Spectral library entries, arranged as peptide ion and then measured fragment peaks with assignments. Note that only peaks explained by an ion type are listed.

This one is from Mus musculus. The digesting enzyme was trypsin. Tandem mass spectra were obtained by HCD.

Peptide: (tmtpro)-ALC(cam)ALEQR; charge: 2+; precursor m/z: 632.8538
158.092 10 y1-NH3
175.119 46 y1
285.167 5 y2-H2O
286.151 16 y2-NH3
303.178 100 y2
305.214 9 whole tag
345.159 6 int. LC(cam)A
348.257 6 a1
376.252 27 b1
432.221 5 y3
489.336 18 b2
616.342 6 y5
623.846 7 p-H2O++
624.340 8 p-NH3++
649.367 19 b3
692.407 4 a4
720.404 45 b4
776.372 13 y6
805.494 5 a5
833.488 41 b5
889.454 26 y7
934.538 7 a6
962.531 74 b6
1090.593 11 b7
Assignment confidence: very strong

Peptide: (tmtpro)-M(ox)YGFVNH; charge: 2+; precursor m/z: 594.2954
120.081 21 imm F
136.076 4 imm Y
156.077 100 y1
252.109 21 y2-H2O
253.093 23 y2-NH3
270.120 43 y2
305.214 8 whole tag
352.162 4 y3-NH3
369.188 6 y3
452.250 13 b1
551.316 4 b2-CH4SO
562.295 51 p-CH4SO++
585.291 4 p-H2O++
585.783 8 p-NH3++
608.337 11 b3-CH4SO
615.311 5 b2
672.335 21 b3
736.340 4 y6
755.406 33 b4-CH4SO
791.407 9 a4
819.404 42 b4
854.474 24 b5-CH4SO
890.475 6 a5
918.472 24 b5
968.517 33 b6-CH4SO
1004.520 3 a6
1032.511 28 b6
Assignment confidence: very strong

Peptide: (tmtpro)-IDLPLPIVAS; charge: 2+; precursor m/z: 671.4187
143.118 3 int. VA-CO
159.077 2 y2-H2O
171.113 5 int. VA
177.087 2 y2
183.149 22 int. LP-CO
211.144 20 int. LP
258.145 3 y3-H2O
276.156 1 y3
310.213 10 int. PIV
381.250 3 int. PIVA
390.304 1 a1
418.299 3 b1
421.282 1 int. LPLP
486.293 3 y5
533.326 13 b2
618.415 1 a3
646.409 37 b3
743.463 8 b4
828.552 8 a5
838.537 2 b5-H2O
856.545 100 b5
1038.689 2 a7
1066.683 9 b7
Assignment confidence: very strong

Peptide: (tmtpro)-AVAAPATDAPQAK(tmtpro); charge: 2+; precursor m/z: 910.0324
141.102 2 int. AP-CO
169.097 2 int. AP
226.119 4 int. PQ
297.156 2 int. APQ
305.214 9 whole tag
348.257 11 a1
376.252 44 b1
385.172 4 int. PATD
447.326 6 a2
451.321 28 y1
456.210 4 int. PATDA
475.321 43 b2
518.363 4 a3
522.358 21 y2
546.358 63 b3
589.401 7 a4
601.839 2 y9++
617.395 100 b4
650.417 4 y3
747.470 87 y4
785.486 9 b6
818.507 55 y5
886.533 6 b7
901.029 9 p-H2O++
933.534 11 y6
1001.560 37 b8
1034.582 13 y7
1072.597 30 b9
1105.620 5 y8
1184.665 5 y9-H2O
1185.648 2 y9-NH3
1202.672 88 y9
1273.711 22 y10
1297.712 7 b11
1344.748 22 y11
1368.748 7 b12
1443.818 12 y12
Assignment confidence: very strong